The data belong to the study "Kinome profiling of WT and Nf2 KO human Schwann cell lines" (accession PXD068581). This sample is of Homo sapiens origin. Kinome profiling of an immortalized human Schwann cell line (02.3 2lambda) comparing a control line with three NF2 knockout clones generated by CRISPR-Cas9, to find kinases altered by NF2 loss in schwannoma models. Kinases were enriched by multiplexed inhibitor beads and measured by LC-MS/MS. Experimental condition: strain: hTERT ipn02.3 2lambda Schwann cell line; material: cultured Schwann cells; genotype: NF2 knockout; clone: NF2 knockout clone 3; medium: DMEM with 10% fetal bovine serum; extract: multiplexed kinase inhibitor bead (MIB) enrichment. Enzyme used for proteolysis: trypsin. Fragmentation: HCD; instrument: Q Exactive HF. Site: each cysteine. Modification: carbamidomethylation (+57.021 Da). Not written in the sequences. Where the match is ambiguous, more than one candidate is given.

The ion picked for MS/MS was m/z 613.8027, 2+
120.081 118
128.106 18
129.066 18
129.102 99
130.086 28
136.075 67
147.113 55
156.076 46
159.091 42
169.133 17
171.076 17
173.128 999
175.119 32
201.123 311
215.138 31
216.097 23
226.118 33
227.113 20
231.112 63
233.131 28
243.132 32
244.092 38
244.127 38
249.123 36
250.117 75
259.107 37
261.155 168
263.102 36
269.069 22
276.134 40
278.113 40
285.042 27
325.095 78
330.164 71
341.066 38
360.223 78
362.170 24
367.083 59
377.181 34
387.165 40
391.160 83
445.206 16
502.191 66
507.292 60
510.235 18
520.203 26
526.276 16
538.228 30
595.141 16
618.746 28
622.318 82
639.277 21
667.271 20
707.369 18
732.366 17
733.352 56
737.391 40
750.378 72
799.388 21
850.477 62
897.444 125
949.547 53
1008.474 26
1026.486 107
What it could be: {"SLEFQDFVNK": 0.99}
Modifications: none
Elemental formula: C56H83N13O18
Calculated monoisotopic mass: 1225.5979 Da
Intensity explained: 69%
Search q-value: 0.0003
Protein: Dual specificity mitogen-activated protein kinase kinase 1 (MAP2K1, Q02750)
Organism: Homo sapiens
Neutral mass: 1225.591 Da
Peak identities:
F immonium: 120.081
y1-H2O: 129.102
y1-NH3: 130.086
y1: 147.113
a2: 173.128
b2: 201.123
int LE-CO: 215.138
int QD-CO: 216.097
int LE: 243.132
int QD: 244.092
y2-NH3: 244.127
y2: 261.155
int DF: 263.102
int FQ: 276.134
b3: 330.164
y3: 360.223
int DFV: 362.170
int FQD: 391.160
y4: 507.292
int EFQD: 520.203
int FQDF: 538.228
y5: 622.318
y6-H2O: 732.366
y6-NH3: 733.352
y6: 750.378
y7: 897.444
y8-H2O: 1008.474
y8: 1026.486